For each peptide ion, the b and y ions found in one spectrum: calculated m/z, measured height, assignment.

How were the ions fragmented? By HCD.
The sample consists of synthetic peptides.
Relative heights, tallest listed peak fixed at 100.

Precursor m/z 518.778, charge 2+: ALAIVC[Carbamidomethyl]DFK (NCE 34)
147.113|7 = y1
185.128|100 = b2
256.166|40 = b3
294.181|36 = y2
334.657|2 = y5^2+
369.250|3 = b4
391.199|3 = y6^2+
409.208|17 = y3
569.239|47 = y4
668.307|74 = y5
781.391|37 = y6
852.428|85 = y7
965.512|2 = y8

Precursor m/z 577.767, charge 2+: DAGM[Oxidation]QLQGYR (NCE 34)
175.119|31 = y1
187.071|34 = b2
244.093|55 = b3
338.182|12 = y2
382.706|1 = y6^2+
391.128|15 = b4
395.204|88 = y3
456.224|6 = y7^2+
484.735|1 = y8^2+
519.187|5 = b5
523.262|98 = y4
632.271|3 = b6
636.346|80 = y5
764.405|100 = y6
911.440|5 = y7
968.462|16 = y8

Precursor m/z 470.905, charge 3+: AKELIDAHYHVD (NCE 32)
134.045|83 = y1
200.139|48 = b2
233.113|41 = y2
329.182|29 = b3
335.651|38 = y5^2+
370.172|47 = y3
371.169|100 = y6^2+
428.683|25 = y7^2+
485.225|29 = y8^2+
533.235|31 = y4
541.767|19 = y9^2+
589.801|19 = b10^2+
606.288|17 = y10^2+
670.294|22 = y5
741.331|26 = y6
856.358|62 = y7
969.442|24 = y8
1041.536|17 = b9

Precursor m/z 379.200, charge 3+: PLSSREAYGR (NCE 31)
175.119|8 = y1
211.144|3 = b2
232.140|4 = y2
395.204|4 = y3
419.712|6 = y7^2+
463.228|82 = y8^2+
466.241|8 = y4
519.770|100 = y9^2+
595.283|10 = y5

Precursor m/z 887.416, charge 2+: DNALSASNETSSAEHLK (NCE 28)
147.113|5 = y1
230.077|38 = b2
260.197|6 = y2
301.114|100 = b3
397.256|13 = y3
414.198|23 = b4
501.230|11 = b5
526.298|7 = y4
558.270|1 = y10^2+
572.267|4 = b6
597.336|5 = y5
601.786|3 = y11^2+
637.305|4 = y12^2+
659.299|2 = b7
680.821|12 = y13^2+
684.367|8 = y6
737.363|22 = y14^2+
771.400|12 = y7
772.881|12 = y15^2+
829.903|7 = y16^2+
872.447|20 = y8
902.385|4 = b9
1001.490|13 = y9
1115.533|18 = y10
1202.565|37 = y11
1273.602|22 = y12
1360.634|40 = y13
1473.718|4 = y14

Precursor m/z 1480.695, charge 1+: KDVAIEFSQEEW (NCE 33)
205.097|9 = y1
244.129|53 = b2
334.140|4 = y2
343.198|35 = b3
414.235|60 = b4
463.182|6 = y3
527.319|100 = b5
591.241|4 = y4
656.361|94 = b6
678.273|6 = y5
803.430|71 = b7
825.341|4 = y6
890.462|41 = b8
954.384|3 = y7
1018.520|31 = b9
1147.563|36 = b10
1276.606|27 = b11

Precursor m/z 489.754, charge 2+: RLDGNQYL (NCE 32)
132.102|19 = y1
270.192|5 = b2
278.646|15 = b5^2+
295.165|13 = y2
342.675|6 = b6^2+
385.219|22 = b3
442.241|15 = b4
556.284|36 = b5
684.342|100 = b6
847.406|18 = b7

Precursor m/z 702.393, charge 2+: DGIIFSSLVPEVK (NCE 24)
147.113|5 = y1
173.056|1 = b2
246.181|7 = y2
286.140|94 = b3
375.224|1 = y3
399.224|33 = b4
472.277|100 = y4
503.284|1 = y9^2+
546.292|12 = b5
559.826|9 = y10^2+
571.345|21 = y5
633.324|5 = b6
684.429|12 = y6
720.356|3 = b7
771.461|22 = y7
833.440|7 = b8
858.493|63 = y8
932.509|14 = b9
1005.562|91 = y9
1118.646|41 = y10

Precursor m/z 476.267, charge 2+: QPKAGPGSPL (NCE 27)
229.155|100 = y2
316.187|4 = y3
410.719|2 = b9^2+
470.261|2 = y5
723.378|6 = b8
726.414|1 = y8

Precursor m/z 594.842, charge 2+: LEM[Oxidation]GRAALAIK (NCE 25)
147.113|75 = y1
260.197|50 = y2
465.247|75 = b9^2+
473.779|50 = y9^2+
929.487|100 = b9
1042.571|75 = b10

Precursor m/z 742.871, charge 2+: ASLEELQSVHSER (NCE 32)
159.076|11 = b2
175.119|21 = y1
272.160|14 = b3
304.162|10 = y2
357.680|1 = y6^2+
391.194|50 = y3
401.203|21 = b4
421.709|3 = y7^2+
478.251|11 = y8^2+
528.253|75 = y4
530.246|23 = b5
542.773|11 = y9^2+
607.294|20 = y10^2+
627.321|28 = y5
643.330|9 = b6
663.836|19 = y11^2+
707.352|10 = y12^2+
714.353|99 = y6
771.388|3 = b7
842.411|100 = y7
858.420|3 = b8
955.496|69 = y8
1084.538|59 = y9
1094.548|4 = b10
1213.581|37 = y10
1310.622|1 = b12
1326.665|5 = y11

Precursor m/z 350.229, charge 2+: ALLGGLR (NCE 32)
175.119|15 = y1
185.128|18 = b2
345.224|6 = y3
402.246|74 = y4
515.330|100 = y5
628.414|4 = y6

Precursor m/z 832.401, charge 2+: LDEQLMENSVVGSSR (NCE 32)
175.119|5 = y1
229.118|19 = b2
262.151|7 = y2
349.183|7 = y3
358.161|15 = b3
406.204|43 = y4
486.219|30 = b4
505.273|30 = y5
599.304|13 = b5
604.341|11 = y6
691.373|21 = y7
730.344|4 = b6
805.416|43 = y8
859.387|2 = b7
934.459|70 = y9
1060.462|1 = b9
1065.499|100 = y10
1178.583|46 = y11
1306.642|6 = y12
1435.685|2 = y13